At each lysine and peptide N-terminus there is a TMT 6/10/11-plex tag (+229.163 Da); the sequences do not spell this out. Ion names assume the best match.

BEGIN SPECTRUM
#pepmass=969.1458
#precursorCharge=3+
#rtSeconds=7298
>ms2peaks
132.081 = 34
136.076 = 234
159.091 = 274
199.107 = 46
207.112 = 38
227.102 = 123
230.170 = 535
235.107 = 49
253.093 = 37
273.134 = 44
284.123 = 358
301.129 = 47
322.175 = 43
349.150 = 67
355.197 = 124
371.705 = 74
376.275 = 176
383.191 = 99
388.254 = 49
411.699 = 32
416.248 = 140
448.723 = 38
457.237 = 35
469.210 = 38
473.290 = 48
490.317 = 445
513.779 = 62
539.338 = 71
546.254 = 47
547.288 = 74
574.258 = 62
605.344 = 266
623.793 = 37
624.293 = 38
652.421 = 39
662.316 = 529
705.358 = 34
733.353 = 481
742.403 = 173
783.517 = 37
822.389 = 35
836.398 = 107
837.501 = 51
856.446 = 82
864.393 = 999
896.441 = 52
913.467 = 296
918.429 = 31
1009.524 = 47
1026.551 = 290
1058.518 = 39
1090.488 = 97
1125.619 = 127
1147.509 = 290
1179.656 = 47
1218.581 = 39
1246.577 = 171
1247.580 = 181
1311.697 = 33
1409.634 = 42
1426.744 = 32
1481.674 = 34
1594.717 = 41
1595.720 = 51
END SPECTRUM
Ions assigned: 136.076 = imm Y; 159.091 = imm W; 199.107 = internal PE-28; 207.112 = internal YA-28; 227.102 = internal PE; 230.170 = tag ion; 235.107 = internal YA; 253.093 = internal HD; 273.134 = internal NW-28; 284.123 = internal PEG; 301.129 = internal NW; 349.150 = internal YAN; 371.705 = y4^2+; 376.275 = y1; 383.191 = internal PEGV; 388.254 = a1; 416.248 = b1; 448.723 = y6-17^2+; 457.237 = y6^2+; 473.290 = y2-17; 490.317 = y2; 513.779 = y7^2+; 546.254 = internal PEGVY; 547.288 = b2; 605.344 = y3; 662.316 = b3; 705.358 = a4; 733.353 = b4; 742.403 = y4; 836.398 = a5; 856.446 = y5; 864.393 = b5; 896.441 = y6-17; 913.467 = y6; 1009.524 = y7-17; 1026.551 = y7; 1090.488 = b7; 1125.619 = y8; 1147.509 = b8; 1218.581 = a9; 1246.577 = b9; 1247.580 = b9 13C; 1311.697 = y9; 1409.634 = b10; 1594.717 = b12; 1595.720 = b12 13C
Best match: WMDAMPEGVYANWVLGNHDNK, very strong
Modifications: only the fixed ones | Molecular formula: C125[13C]8H195N31[15N]2O36S2 | Precursor error: +2.2 ppm | Bonds covered: 18 of 20 | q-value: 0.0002 | From protein: Maltase A1 (Mal-A1, P07190) | Protein positions: 345-365

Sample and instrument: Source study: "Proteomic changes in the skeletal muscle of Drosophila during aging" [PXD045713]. Source organism: Drosophila melanogaster. Conditions of this sample: run type: fraction series; strain: w1118; material: thorax (skeletal muscle), male; mixed conditions: age 1 week and 8 weeks; fraction: 1. Digest: trypsin. The measurements used Orbitrap Fusion as the mass spectrometer and HCD for fragmentation.